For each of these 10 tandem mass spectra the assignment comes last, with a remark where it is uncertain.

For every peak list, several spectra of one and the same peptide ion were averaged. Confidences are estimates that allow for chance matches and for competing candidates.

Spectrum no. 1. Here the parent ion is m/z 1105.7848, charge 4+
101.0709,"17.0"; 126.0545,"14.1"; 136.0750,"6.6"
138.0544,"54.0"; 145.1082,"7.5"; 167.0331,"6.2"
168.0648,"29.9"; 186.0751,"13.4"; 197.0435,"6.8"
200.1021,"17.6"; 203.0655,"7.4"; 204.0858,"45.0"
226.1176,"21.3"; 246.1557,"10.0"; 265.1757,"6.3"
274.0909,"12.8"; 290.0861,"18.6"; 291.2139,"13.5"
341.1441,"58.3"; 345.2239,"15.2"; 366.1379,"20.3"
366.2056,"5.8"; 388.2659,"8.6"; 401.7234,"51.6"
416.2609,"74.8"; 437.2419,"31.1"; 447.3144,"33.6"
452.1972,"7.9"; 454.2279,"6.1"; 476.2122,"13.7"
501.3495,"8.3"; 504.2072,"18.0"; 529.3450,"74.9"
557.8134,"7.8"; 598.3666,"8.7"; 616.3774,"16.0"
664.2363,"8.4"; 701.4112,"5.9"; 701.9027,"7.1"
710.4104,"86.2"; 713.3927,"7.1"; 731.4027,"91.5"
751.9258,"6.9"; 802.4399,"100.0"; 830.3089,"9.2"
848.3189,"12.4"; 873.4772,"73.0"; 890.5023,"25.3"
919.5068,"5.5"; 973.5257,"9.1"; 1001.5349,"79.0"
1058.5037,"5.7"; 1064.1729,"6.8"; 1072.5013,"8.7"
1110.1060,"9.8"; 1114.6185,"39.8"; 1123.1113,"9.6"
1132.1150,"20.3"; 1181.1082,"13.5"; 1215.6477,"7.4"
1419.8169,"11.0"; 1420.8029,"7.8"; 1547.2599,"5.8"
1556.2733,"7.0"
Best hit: (itraq4)-TVAISDAAQLPQDYC(cam)TT(ph)PGGTLFSTT(ph)PGGTRIIYDRK(itraq4)
Confidence: possible, 60%
Close rivals: (itraq4)-TVAISDAAQLPQDYC(cam)TT(ph)PGGTLFS(ph)TTPGGTRIIYDRK(itraq4) (unlikely, 10%); (itraq4)-TVAISDAAQLPQDYC(cam)T(ph)TPGGTLFSTT(ph)PGGTRIIYDRK(itraq4) (unlikely, 5%); (itraq4)-TVAISDAAQLPQDY(ph)C(cam)TTPGGTLFSTT(ph)PGGTRIIYDRK(itraq4) (unlikely, 5%)
The site of the modification is ambiguous.
Peak labels (first sequence): 101.0709 is immonium Q, 136.0750 is immonium Y, 145.1082 is cleaved tag, 200.1021 is internal AQ, 203.0655 is internal SD, 226.1176 is internal PQ, 246.1557 is b1+, 291.2139 is y1+, 341.1441 is internal PQD, 345.2239 is b2+, 388.2659 is a3+, 416.2609 is b3+, 447.3144 is y2+, 454.2279 is internal LPQD, 501.3495 is a4+, 504.2072 is internal PQDY, 529.3450 is b4+, 598.3666 is b5-H2O+, 616.3774 is b5+, 664.2363 is internal PQDYC(cam), 701.4112 is y11-H2O++, 701.9027 is y11-NH3++, 710.4104 is y11++, 713.3927 is b6-H2O+, 731.4027 is b6+, 751.9258 is y12-H3PO4++, 802.4399 is b7+, 873.4772 is b8+, 919.5068 is y15-H3PO4++, 1001.5349 is b9+, 1114.6185 is b10+, 1132.1150 is y20-H3PO4++, 1181.1082 is y20++, 1419.8169 is y11+, 1420.8029 is y11+ isotope

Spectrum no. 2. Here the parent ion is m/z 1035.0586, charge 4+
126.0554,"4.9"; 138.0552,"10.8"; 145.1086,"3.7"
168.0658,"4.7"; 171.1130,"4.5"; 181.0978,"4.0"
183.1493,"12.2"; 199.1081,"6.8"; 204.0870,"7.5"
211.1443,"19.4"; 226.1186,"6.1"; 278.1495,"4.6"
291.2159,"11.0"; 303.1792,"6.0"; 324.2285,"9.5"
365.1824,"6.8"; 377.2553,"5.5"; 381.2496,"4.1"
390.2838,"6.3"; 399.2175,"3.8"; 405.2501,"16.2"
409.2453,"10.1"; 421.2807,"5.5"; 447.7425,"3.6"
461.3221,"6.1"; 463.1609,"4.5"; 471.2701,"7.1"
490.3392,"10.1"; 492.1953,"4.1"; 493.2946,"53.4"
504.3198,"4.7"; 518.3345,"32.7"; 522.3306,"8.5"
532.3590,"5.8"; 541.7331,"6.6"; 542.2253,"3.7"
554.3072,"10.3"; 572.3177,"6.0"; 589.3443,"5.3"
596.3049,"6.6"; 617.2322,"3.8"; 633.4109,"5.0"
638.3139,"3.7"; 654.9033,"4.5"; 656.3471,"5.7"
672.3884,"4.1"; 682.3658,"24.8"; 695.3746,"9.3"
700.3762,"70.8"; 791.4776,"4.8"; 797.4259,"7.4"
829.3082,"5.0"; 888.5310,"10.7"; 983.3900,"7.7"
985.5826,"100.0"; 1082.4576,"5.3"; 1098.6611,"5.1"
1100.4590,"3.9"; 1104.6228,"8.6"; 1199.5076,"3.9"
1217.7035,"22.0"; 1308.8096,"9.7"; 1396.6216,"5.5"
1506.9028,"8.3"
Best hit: (itraq4)-ASPATQPPPLLPPST(ph)PGPDATVVGSAPTPLLPPSATAAVK(itraq4)
Confidence: possible, 40%
Close rivals: (itraq4)-ASPATQPPPLLPPS(ph)TPGPDATVVGSAPTPLLPPSATAAVK(itraq4) (unlikely, 20%); (itraq4)-ASPATQPPPLLPPSTPGPDATVVGS(ph)APTPLLPPSATAAVK(itraq4) (unlikely, 20%); (itraq4)-ASPATQPPPLLPPSTPGPDAT(ph)VVGSAPTPLLPPSATAAVK(itraq4) (unlikely, 10%)
The site of the modification is ambiguous.
Peak labels (first sequence): 145.1086 is cleaved tag, 171.1130 is internal AV, 181.0978 is internal PT-H2O, 183.1493 is internal PL-CO, 199.1081 is internal PT, 211.1443 is internal PL, 226.1186 is internal QP, 291.2159 is y1+, 303.1792 is b2+, 324.2285 is internal PLL, 390.2838 is y2+, 405.2501 is internal PPPL, 409.2453 is internal PTPL, 421.2807 is internal PPLL, 461.3221 is y3+, 463.1609 is internal PPST(ph), 471.2701 is b4+, 493.2946 is y9++, 518.3345 is internal PPPLL, 522.3306 is internal PTPLL, 532.3590 is y4+, 554.3072 is b5-H2O+, 572.3177 is b5+, 617.2322 is internal PPST(ph)PG, 633.4109 is y5+, 654.9033 is y12++, 672.3884 is a6+, 682.3658 is b6-H2O+, 700.3762 is b6+, 791.4776 is y7+, 797.4259 is b7+, 888.5310 is y8+, 985.5826 is y9+, 1098.6611 is y10+, 1104.6228 is b10+, 1217.7035 is b11+, 1308.8096 is y12+, 1506.9028 is y14+

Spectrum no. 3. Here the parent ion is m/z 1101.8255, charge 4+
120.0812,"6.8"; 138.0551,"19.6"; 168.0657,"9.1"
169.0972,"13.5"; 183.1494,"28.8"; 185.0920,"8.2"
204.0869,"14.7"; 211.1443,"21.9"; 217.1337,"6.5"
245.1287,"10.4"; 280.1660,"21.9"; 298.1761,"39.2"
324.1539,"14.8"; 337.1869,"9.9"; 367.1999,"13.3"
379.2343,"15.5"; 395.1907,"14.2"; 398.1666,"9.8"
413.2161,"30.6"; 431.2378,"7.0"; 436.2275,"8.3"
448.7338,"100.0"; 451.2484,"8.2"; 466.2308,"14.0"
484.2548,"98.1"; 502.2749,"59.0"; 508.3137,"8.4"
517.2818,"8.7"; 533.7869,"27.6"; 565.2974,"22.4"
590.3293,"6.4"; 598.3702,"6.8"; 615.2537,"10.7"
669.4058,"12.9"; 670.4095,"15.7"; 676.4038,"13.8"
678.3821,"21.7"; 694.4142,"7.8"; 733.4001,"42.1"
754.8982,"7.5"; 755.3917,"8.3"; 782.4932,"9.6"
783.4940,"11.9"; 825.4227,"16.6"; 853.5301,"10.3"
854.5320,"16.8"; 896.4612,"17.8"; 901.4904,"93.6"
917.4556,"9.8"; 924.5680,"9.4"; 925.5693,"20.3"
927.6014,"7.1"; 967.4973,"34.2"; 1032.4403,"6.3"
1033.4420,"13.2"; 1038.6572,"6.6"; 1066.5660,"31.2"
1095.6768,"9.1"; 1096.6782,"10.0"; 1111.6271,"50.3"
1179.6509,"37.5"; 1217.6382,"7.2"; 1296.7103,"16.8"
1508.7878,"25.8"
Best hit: (itraq4)-AQSAPPEAAVLPLSPLSVPAVS(ph)PTPFFPDGGAPIPAPSIFNR
Confidence: unlikely, 35%
Close rivals: (itraq4)-AQSAPPEAAVLPLS(ph)PLSVPAVSPTPFFPDGGAPIPAPSIFNR (unlikely, 35%); (itraq4)-AQSAPPEAAVLPLSPLSVPAVSPT(ph)PFFPDGGAPIPAPSIFNR (unlikely, 15%); (itraq4)-AQSAPPEAAVLPLSPLS(ph)VPAVSPTPFFPDGGAPIPAPSIFNR (unlikely, 5%)
The site of the modification is ambiguous.
Peak labels (first sequence): 120.0812 is immonium F, 169.0972 is internal AP, 183.1494 is internal LP-CO, 185.0920 is internal SP, 211.1443 is internal LP, 217.1337 is internal PF-CO, 245.1287 is internal PF, 280.1660 is internal PLS-H2O, 298.1761 is internal PLS, 324.1539 is internal PPE, 367.1999 is y6++, 379.2343 is internal APIP, 395.1907 is internal APPE, 398.1666 is internal PDGGA, 431.2378 is b3+, 436.2275 is y3+, 451.2484 is y8++, 466.2308 is internal PPEAA, 502.2749 is b4+, 508.3137 is internal PLSPL, 565.2974 is internal PPEAAV, 733.4001 is y6+, 754.8982 is y15++, 755.3917 is y15++ isotope, 825.4227 is b7+, 896.4612 is b8+, 901.4904 is y8+, 967.4973 is b9+, 1066.5660 is b10+, 1111.6271 is y10+, 1179.6509 is b11+, 1217.6382 is y24-H3PO4++, 1296.7103 is y13+, 1508.7878 is y15+

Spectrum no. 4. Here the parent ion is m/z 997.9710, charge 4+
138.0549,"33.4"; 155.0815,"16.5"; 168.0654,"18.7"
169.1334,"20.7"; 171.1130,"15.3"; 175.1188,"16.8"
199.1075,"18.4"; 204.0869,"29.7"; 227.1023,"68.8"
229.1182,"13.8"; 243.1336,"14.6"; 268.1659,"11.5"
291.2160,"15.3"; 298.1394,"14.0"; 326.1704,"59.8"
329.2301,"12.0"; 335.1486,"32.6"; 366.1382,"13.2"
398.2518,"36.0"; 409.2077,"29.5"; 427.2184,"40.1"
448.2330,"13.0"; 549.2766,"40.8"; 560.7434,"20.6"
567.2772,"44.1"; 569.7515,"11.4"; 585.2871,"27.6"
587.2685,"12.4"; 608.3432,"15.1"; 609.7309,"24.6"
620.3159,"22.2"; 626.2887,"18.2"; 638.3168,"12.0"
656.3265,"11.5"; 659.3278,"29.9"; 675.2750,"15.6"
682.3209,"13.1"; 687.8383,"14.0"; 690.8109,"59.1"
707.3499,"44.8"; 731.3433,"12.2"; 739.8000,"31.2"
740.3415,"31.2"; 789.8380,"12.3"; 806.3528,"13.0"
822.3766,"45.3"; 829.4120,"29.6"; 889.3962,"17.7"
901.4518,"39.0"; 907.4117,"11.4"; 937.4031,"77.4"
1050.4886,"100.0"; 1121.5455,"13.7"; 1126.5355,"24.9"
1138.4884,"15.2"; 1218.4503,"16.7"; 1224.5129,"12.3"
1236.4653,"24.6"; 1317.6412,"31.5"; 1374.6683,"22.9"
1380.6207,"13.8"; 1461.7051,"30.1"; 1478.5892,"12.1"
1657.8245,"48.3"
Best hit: (itraq4)-LAS(ph)PS(ph)GSTSSGLEVVAPEVTSAPVSGPGILDDSATIC(cam)R
Confidence: possible, 55%
Close rivals: (itraq4)-LAS(ph)PSGS(ph)TSSGLEVVAPEVTSAPVSGPGILDDSATIC(cam)R (unlikely, 30%); (itraq4)-LAS(ph)PSGSTS(ph)SGLEVVAPEVTSAPVSGPGILDDSATIC(cam)R (unlikely, 5%)
The site of the modification is ambiguous.
Peak labels (first sequence): 155.0815 is internal GP, 171.1130 is internal GL, 175.1188 is y1+, 199.1075 is internal PE-CO, 227.1023 is internal PE, 229.1182 is internal EV, 243.1336 is internal LE, 268.1659 is internal VAP, 298.1394 is internal APE, 326.1704 is internal PEV, 329.2301 is b2+, 335.1486 is y2+, 398.2518 is b3-H3PO4+, 427.2184 is internal PEVT, 448.2330 is y3+, 549.2766 is y4+, 585.2871 is internal PEVTSA, 620.3159 is y5+, 659.3278 is y12++, 687.8383 is y13++, 707.3499 is y6+, 806.3528 is b7-H3PO4+, 822.3766 is y7+, 829.4120 is y16++, 907.4117 is b8-H3PO4+, 937.4031 is y8+, 1050.4886 is y9+, 1121.5455 is y22++, 1138.4884 is b11-H3PO4+, 1218.4503 is b11-H2O+, 1236.4653 is b11+, 1317.6412 is y12+, 1374.6683 is y13+, 1380.6207 is b13-H3PO4+, 1461.7051 is y14+, 1478.5892 is b13+, 1657.8245 is y16+

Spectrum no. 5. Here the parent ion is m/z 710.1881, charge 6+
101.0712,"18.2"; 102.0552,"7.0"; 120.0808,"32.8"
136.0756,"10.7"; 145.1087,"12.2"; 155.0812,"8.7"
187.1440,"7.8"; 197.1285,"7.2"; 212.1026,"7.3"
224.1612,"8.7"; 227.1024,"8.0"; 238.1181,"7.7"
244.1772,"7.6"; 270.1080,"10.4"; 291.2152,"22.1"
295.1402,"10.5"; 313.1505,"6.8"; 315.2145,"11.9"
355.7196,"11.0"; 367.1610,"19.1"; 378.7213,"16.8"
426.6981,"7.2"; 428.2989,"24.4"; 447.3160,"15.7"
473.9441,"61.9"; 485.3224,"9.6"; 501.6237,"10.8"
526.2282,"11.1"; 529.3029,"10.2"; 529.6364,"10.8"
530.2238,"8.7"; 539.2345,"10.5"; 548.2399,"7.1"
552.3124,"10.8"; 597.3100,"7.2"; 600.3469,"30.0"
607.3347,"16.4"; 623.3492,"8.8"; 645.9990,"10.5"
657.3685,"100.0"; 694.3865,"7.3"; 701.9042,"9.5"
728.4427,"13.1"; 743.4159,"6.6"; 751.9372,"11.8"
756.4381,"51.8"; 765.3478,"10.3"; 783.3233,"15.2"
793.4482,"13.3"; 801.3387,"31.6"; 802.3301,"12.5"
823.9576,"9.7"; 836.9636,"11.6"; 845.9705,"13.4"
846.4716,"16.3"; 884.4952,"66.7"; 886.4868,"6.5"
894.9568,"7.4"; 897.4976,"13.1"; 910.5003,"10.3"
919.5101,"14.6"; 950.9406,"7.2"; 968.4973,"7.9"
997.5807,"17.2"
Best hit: (itraq4)-VALGDGVQLPPGDYSTT(ph)PGGTLFSTT(ph)PGGTRIIYDRK(itraq4)
Confidence: unlikely, 25%
Close rivals: (itraq4)-VALGDGVQLPPGDYS(ph)TTPGGTLFSTT(ph)PGGTRIIYDRK(itraq4) (unlikely, 20%); (itraq4)-VALGDGVQLPPGDYST(ph)TPGGTLFSTT(ph)PGGTRIIYDRK(itraq4) (unlikely, 5%); (itraq4)-VALGDGVQLPPGDYSTT(ph)PGGTLFSTTPGGT(ph)RIIYDRK(itraq4) (unlikely, 5%)
The site of the modification is ambiguous.
Peak labels (first sequence): 101.0712 is immonium Q, 120.0808 is immonium F, 136.0756 is immonium Y, 145.1087 is cleaved tag, 155.0812 is internal PG, 212.1026 is internal PGG, 224.1612 is y2++, 244.1772 is b1+, 270.1080 is internal PGD, 291.2152 is y1+, 313.1505 is internal PGGT, 315.2145 is b2+, 367.1610 is internal PPGD, 428.2989 is b3+, 447.3160 is y2+, 473.9441 is y11+++, 485.3224 is b4+, 530.2238 is internal PPGDY, 600.3469 is b5+, 645.9990 is y15+++, 657.3685 is b6+, 701.9042 is y11-NH3++, 728.4427 is a7+, 751.9372 is y12-H3PO4++, 756.4381 is b7+, 845.9705 is y14-H3PO4++, 846.4716 is y14-H3PO4++ isotope, 884.4952 is b8+, 894.9568 is y14++, 919.5101 is y15-H3PO4++, 968.4973 is y15++, 997.5807 is b9+

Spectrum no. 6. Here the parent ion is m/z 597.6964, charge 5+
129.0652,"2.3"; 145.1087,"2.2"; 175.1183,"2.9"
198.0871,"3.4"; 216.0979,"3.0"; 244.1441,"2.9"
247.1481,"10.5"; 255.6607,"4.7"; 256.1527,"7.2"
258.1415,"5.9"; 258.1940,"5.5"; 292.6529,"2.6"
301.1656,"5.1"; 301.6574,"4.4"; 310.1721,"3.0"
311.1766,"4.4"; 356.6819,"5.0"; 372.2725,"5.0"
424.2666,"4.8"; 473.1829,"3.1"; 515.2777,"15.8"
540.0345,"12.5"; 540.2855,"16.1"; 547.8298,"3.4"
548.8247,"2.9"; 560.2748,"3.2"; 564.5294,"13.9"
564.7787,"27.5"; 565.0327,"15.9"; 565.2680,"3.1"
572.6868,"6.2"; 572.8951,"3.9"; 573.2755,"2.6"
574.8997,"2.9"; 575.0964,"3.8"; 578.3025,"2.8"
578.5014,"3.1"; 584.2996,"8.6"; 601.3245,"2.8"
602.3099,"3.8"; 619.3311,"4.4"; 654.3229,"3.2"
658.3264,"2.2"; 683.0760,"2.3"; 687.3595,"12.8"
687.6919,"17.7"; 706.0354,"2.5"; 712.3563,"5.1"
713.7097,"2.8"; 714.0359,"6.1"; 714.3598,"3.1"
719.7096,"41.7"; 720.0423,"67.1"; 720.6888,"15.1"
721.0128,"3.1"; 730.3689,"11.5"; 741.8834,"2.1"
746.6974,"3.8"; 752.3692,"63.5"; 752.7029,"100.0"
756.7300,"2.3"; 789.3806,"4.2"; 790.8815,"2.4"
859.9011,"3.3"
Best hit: (itraq4)-IPC(cam)SQPPTIEHGSINLPRSS(ph)EERR
Confidence: possible, 60%
Close rivals: (itraq4)-IPC(cam)SQPPTIEHGSINLPRS(ph)SEERR (unlikely, 20%); (itraq4)-IPC(cam)SQPPTIEHGS(ph)INLPRSSEERR (unlikely, 10%)
The site of the modification is ambiguous.
Peak labels (first sequence): 145.1087 is cleaved tag, 175.1183 is y1+, 258.1415 is internal GSI, 258.1940 is b1+, 473.1829 is internal PC(cam)SQ, 515.2777 is b3+, 573.2755 is y14+++, 578.3025 is internal PTIEH, 584.2996 is b4-H2O+, 602.3099 is b4+, 658.3264 is y5-H3PO4+, 712.3563 is b5-H2O+, 730.3689 is b5+, 752.3692 is y19+++, 752.7029 is y19+++ isotope, 790.8815 is y13++

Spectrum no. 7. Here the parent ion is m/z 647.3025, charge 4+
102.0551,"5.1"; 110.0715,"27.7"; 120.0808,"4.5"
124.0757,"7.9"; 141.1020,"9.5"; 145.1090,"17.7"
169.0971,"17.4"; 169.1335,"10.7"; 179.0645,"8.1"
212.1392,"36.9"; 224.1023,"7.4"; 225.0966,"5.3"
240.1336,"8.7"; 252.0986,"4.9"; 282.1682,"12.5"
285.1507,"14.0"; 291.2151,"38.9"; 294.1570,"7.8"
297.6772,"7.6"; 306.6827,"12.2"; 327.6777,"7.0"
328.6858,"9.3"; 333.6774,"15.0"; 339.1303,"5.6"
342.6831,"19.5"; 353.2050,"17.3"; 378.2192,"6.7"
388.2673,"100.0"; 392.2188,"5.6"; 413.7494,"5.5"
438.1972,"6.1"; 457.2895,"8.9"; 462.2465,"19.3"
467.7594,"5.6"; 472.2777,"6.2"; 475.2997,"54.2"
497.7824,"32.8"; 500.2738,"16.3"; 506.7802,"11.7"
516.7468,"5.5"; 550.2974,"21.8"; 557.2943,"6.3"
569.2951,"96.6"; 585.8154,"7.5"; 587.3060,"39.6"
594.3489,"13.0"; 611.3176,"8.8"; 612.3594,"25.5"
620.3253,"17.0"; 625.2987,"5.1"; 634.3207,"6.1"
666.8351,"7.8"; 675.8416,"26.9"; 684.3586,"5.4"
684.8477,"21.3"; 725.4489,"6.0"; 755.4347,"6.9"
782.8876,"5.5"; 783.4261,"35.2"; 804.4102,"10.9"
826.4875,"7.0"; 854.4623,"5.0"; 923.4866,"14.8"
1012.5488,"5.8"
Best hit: (itraq4)-HAFSPVAS(ph)VES(ph)ASGETLHSPK(itraq4)
Confidence: probable, 95%
Modifications: an iTRAQ 4-plex tag on the N-terminus, phosphorylation on S8, phosphorylation on S11 and an iTRAQ 4-plex tag on K21
Peak labels: 102.0551 is immonium E, 110.0715 is immonium H, 120.0808 is immonium F, 145.1090 is cleaved tag, 225.0966 is internal HS, 282.1682 is b1+, 285.1507 is b4-H2O++, 291.2151 is y1+, 294.1570 is b4++, 297.6772 is y4-H2O++, 306.6827 is y4++, 333.6774 is b5-H2O++, 342.6831 is b5++, 353.2050 is b2+, 388.2673 is y2+, 392.2188 is b6++, 413.7494 is y6++, 457.2895 is y3-H2O+, 462.2465 is b8-H3PO4++, 472.2777 is a3+, 475.2997 is y3+, 500.2738 is b3+, 506.7802 is y8++, 550.2974 is y9++, 569.2951 is b4-H2O+, 585.8154 is y10++, 587.3060 is b4+, 594.3489 is y4-H2O+, 612.3594 is y4+, 620.3253 is y11-H3PO4++, 684.3586 is b5+, 684.8477 is y12-H3PO4++, 725.4489 is y5+, 755.4347 is a6+, 783.4261 is b6+, 826.4875 is y6+, 854.4623 is b7+, 923.4866 is b8-H3PO4+, 1012.5488 is y8+

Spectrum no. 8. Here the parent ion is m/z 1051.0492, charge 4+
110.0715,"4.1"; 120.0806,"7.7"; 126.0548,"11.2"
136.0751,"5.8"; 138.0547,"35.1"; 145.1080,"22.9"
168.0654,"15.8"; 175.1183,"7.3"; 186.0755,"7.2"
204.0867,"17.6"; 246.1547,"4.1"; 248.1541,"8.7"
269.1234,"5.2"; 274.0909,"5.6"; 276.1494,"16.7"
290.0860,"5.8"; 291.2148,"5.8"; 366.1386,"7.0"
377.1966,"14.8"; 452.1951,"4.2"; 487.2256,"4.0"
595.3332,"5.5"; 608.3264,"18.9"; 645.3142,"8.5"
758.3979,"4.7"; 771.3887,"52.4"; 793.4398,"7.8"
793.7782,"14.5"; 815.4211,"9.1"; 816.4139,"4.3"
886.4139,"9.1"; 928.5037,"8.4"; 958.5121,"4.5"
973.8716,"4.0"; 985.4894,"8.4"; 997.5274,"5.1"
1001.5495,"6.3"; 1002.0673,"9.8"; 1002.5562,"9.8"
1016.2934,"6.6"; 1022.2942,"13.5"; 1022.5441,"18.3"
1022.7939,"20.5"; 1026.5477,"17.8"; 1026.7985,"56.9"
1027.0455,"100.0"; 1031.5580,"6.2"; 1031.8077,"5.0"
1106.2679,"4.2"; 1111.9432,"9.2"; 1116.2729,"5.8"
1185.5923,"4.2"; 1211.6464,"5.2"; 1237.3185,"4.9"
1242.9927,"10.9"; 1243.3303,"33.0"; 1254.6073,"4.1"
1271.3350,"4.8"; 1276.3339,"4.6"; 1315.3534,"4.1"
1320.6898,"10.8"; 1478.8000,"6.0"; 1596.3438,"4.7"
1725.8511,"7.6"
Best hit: (itraq4)-MTPGNLGIVFGPTLLRPRPTDATVSLS(ph)SLVDYPHQAR
Confidence: possible, 45%
Close rivals: (itraq4)-MTPGNLGIVFGPTLLRPRPTDATVS(ph)LSSLVDYPHQAR (unlikely, 15%); (itraq4)-MTPGNLGIVFGPTLLRPRPTDATVSLSS(ph)LVDYPHQAR (unlikely, 10%); (itraq4)-MTPGNLGIVFGPTLLRPRPTDAT(ph)VSLSSLVDYPHQAR (unlikely, 5%)
The site of the modification is ambiguous.
Peak labels (first sequence): 110.0715 is immonium H, 120.0806 is immonium F, 136.0751 is immonium Y, 145.1080 is cleaved tag, 175.1183 is y1+, 246.1547 is y2+, 248.1541 is a1+, 269.1234 is internal PGN, 276.1494 is b1+, 377.1966 is b2+, 608.3264 is y5+, 645.3142 is b5+, 758.3979 is b6+, 771.3887 is y6+, 793.4398 is b21+++, 793.7782 is b21+++ isotope, 815.4211 is b7+, 816.4139 is b7+ isotope, 886.4139 is y7+, 928.5037 is b8+, 985.4894 is y8+, 1026.5477 is precursor-H3PO4++++, 1026.7985 is precursor-H3PO4++++ isotope, 1027.0455 is precursor-H3PO4++++ 2nd isotope, 1185.5923 is y10+, 1243.3303 is y34+++, 1254.6073 is y11-H3PO4+

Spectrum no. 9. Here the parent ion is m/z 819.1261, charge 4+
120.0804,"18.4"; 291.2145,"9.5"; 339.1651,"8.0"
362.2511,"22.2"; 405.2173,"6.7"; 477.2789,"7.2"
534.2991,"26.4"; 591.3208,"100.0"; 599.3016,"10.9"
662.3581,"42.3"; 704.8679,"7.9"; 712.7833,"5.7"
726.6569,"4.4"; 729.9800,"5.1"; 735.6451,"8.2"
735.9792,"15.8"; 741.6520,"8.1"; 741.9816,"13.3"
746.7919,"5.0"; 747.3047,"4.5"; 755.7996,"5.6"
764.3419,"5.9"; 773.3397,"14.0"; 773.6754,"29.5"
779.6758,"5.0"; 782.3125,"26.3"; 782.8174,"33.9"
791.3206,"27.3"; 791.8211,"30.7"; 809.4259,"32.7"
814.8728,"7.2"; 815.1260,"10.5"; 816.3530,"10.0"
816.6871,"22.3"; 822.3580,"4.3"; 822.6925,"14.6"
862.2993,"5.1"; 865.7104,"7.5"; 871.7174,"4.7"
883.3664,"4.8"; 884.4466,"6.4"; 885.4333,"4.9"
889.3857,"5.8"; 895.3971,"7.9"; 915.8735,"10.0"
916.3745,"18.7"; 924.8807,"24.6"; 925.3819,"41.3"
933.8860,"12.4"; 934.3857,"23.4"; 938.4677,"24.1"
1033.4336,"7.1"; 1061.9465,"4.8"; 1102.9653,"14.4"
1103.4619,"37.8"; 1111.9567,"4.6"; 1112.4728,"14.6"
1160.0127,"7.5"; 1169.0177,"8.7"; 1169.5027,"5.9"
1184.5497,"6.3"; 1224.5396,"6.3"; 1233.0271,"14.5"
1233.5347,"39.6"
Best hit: (itraq4)-SNS(ph)FSDEREFSAPSTPTGTLEFAGGDAK(itraq4)
Confidence: possible, 40%
Close rivals: (itraq4)-S(ph)NSFSDEREFSAPSTPTGTLEFAGGDAK(itraq4) (unlikely, 35%); (itraq4)-SNSFS(ph)DEREFSAPSTPTGTLEFAGGDAK(itraq4) (unlikely, 15%); (itraq4)-SNSFSDEREFS(ph)APSTPTGTLEFAGGDAK(itraq4) (unlikely, 5%)
The site of the modification is ambiguous.
Peak labels (first sequence): 120.0804 is immonium F, 291.2145 is y1+, 362.2511 is y2+, 405.2173 is y7++, 477.2789 is y3+, 534.2991 is y4+, 591.3208 is y5+, 599.3016 is internal PTGTLE, 662.3581 is y6+, 746.7919 is b11-H2O++, 747.3047 is b11-H2O++ isotope, 755.7996 is b11++, 782.3125 is b12-H2O++, 782.8174 is b12-H2O++ isotope, 791.3206 is b12++, 791.8211 is b12++ isotope, 809.4259 is y7+, 814.8728 is precursor-NH3++++, 815.1260 is precursor-NH3++++ isotope, 883.3664 is b14++, 924.8807 is b15-H2O++, 925.3819 is b15-H2O++ isotope, 933.8860 is b15++, 934.3857 is b15++ isotope, 938.4677 is y8+, 1102.9653 is b19-H2O++, 1103.4619 is b19-NH3++, 1233.0271 is b21++, 1233.5347 is b21++ isotope

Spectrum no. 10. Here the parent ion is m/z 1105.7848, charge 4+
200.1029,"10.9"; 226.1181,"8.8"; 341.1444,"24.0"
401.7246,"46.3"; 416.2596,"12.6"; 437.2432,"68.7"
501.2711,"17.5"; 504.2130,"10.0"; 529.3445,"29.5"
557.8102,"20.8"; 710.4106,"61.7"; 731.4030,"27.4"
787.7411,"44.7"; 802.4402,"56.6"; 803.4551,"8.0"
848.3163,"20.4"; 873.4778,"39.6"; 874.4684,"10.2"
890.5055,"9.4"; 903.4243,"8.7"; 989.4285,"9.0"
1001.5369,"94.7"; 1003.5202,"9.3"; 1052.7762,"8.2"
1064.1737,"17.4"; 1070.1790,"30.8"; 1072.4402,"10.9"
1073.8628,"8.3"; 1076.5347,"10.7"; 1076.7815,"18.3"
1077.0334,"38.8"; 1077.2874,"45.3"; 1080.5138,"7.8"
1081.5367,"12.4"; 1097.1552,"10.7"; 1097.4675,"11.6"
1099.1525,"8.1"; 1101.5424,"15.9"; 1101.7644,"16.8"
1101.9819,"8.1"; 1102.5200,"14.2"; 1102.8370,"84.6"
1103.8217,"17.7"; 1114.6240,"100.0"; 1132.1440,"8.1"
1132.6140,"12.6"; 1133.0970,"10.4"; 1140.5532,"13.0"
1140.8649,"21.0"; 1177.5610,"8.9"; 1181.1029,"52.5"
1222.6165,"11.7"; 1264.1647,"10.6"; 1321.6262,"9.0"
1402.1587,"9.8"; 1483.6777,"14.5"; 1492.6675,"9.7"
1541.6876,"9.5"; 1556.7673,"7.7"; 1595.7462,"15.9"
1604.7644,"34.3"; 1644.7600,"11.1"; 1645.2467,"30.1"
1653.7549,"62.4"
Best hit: (itraq4)-TVAISDAAQLPQDYC(cam)TT(ph)PGGTLFSTT(ph)PGGTRIIYDRK(itraq4)
Confidence: unlikely, 35%
Close rivals: (itraq4)-TVAISDAAQLPQDYC(cam)TT(ph)PGGTLFS(ph)TTPGGTRIIYDRK(itraq4) (unlikely, 20%); (itraq4)-TVAISDAAQLPQDYC(cam)TT(ph)PGGT(ph)LFSTTPGGTRIIYDRK(itraq4) (unlikely, 10%); (itraq4)-TVAISDAAQLPQDYC(cam)TT(ph)PGGTLFST(ph)TPGGTRIIYDRK(itraq4) (unlikely, 5%)
The site of the modification is ambiguous.
Peak labels (first sequence): 200.1029 is internal AQ, 226.1181 is internal PQ, 341.1444 is internal PQD, 416.2596 is b3+, 504.2130 is internal PQDY, 529.3445 is b4+, 710.4106 is y11++, 731.4030 is b6+, 787.7411 is y20+++, 802.4402 is b7+, 803.4551 is b7+ isotope, 873.4778 is b8+, 874.4684 is b8+ isotope, 1001.5369 is b9+, 1101.5424 is precursor-NH3++++, 1102.8370 is y27+++, 1114.6240 is b10+, 1181.1029 is y20++, 1222.6165 is y21-H3PO4++, 1402.1587 is y23++, 1483.6777 is y24++, 1604.7644 is y27-H3PO4++, 1644.7600 is y27-H2O++, 1645.2467 is y27-NH3++, 1653.7549 is y27++

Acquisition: This sample is of Mus musculus origin. Spectra were acquired by HCD fragmentation.